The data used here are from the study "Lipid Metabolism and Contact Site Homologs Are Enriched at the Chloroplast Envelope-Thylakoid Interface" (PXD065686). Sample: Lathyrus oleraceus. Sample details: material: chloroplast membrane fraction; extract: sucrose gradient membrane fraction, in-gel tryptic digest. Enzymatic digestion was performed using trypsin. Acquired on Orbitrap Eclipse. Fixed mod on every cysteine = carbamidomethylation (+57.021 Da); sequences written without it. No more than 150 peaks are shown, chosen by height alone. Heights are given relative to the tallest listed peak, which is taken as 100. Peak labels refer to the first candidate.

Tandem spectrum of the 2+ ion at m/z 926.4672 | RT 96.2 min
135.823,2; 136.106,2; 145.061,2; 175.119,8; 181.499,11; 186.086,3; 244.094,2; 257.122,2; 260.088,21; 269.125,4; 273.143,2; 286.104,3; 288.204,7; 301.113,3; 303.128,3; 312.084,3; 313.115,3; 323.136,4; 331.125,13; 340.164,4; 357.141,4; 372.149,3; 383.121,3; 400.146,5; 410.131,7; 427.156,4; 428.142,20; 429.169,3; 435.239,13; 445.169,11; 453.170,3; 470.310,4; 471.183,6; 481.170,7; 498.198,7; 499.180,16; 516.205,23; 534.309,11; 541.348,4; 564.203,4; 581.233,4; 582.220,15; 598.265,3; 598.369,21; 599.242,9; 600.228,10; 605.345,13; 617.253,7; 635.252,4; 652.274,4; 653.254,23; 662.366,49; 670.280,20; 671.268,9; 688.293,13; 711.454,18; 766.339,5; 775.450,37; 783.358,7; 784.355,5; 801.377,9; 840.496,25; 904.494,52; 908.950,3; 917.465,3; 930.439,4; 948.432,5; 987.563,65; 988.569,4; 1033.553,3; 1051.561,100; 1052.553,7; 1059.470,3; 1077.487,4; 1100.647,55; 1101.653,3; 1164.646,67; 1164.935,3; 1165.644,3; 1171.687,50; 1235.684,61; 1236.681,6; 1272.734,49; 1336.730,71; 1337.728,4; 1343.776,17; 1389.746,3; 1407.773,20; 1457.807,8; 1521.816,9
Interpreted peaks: y9 at 1051.561 | y12 at 1336.730 | y10 at 1164.646 | y9-CH4SO at 987.563 | y11 at 1235.684 | y10-CH4SO at 1100.647 | y8 at 904.494 | y11-CH4SO at 1171.687 | y12-CH4SO at 1272.734 | y6 at 662.366 | y7 at 775.450 | y8-CH4SO at 840.496 | b6 at 516.205 | b3 at 260.088 | y6-CH4SO at 598.369 | b8-H2O at 670.280 | b5-NH3 at 428.142 | y13 at 1407.773 | y7-CH4SO at 711.454 | y13-CH4SO at 1343.776 | b6-NH3 at 499.180 | y5 at 605.345 | b8 at 688.293 | y3 at 435.239 | b4 at 331.125 | b5 at 445.169 | y4 at 534.309 | b7-NH3 at 600.228 | b7-H2O at 599.242 | b9 at 801.377 | b8-NH3 at 671.268 | y14 at 1521.816 | y1 at 175.119 | y14-CH4SO at 1457.807 | b7 at 617.253 | b9-H2O at 783.358 | y2 at 288.204 | b6-H2O at 498.198 | y11 isotope at 1236.681 | b9-H2O isotope at 784.355 | b11 at 1077.487 | b5-H2O at 427.156 | y4-CH4SO at 470.310 | b10-H2O at 930.439 | y9-CH4SO isotope at 988.569 | y12 isotope at 1337.728 | y5-CH4SO at 541.348 | prec-H2O++ at 917.465 | y10-CH4SO isotope at 1101.653 | y10 isotope at 1165.644 | int(AN) at 186.086 | b4-H2O at 313.115 | y13-H2O at 1389.746 | b11-H2O at 1059.470 | y9-H2O at 1033.553 | int(DAN) at 301.113 | a4 at 303.128 | int(DANA) at 372.149 | int(GDA) at 244.094 | b2 at 145.061
Peptide matches: {"SGDANATALFELGAVM[+15.9949]LR": "very high, 99%"}
Molecular formula: C79H130N22O27S; Precursor mass error: +0.1 ppm; Matched intensity: 88%; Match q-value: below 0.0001; From protein: Tetratricopeptide repeat domain-containing protein pyg7 (KIW84_065046, A0A9D5A6Y0); Protein positions: 184-201; Species: Pisum sativum; Stretches of unproven order: S1-G2